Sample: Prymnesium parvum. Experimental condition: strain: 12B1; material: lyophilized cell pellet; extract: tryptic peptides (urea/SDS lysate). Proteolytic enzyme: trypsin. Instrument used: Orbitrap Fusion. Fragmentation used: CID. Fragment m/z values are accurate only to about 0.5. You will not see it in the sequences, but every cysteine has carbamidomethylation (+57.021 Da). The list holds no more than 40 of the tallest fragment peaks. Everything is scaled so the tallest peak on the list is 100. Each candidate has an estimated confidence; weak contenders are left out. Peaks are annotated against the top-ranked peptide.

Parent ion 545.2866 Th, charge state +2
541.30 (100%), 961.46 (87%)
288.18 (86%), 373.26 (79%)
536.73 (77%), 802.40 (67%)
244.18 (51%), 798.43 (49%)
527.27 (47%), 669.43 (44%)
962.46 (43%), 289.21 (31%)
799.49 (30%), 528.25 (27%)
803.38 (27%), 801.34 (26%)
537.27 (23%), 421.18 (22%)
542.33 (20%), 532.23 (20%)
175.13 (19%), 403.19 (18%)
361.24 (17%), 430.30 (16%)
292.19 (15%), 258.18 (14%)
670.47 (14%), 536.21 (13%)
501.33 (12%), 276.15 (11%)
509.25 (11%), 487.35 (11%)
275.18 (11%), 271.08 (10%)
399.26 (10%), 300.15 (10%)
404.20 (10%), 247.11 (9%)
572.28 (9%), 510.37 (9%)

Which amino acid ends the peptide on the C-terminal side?
Arginine, i.e. R.

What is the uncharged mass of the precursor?
1088.559 Da; that is (m/z − 1.00728) times 2.

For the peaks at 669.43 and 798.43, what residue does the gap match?
The peaks are 129.00 apart, matching glutamate (E) with residue mass 129.04.

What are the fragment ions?
y1 = 175.13, y2 = 276.15, y3 = 373.26, y5 = 541.30, y5^2+ = 271.08, y6 = 669.43, y7 = 798.43, y8 = 961.46, b2 = 292.19, b3 = 421.18, y2-H2O = 258.18, b2-NH3 = 275.18, b3-H2O = 403.19, b4-NH3 = 532.23, precursor-H2O^2+ = 536.73, y5 iso1 = 542.33, y6 iso1 = 670.47, y7 iso1 = 799.49, y8 iso1 = 962.46

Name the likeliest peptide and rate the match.
KYEQPAPTR (prob. 99%)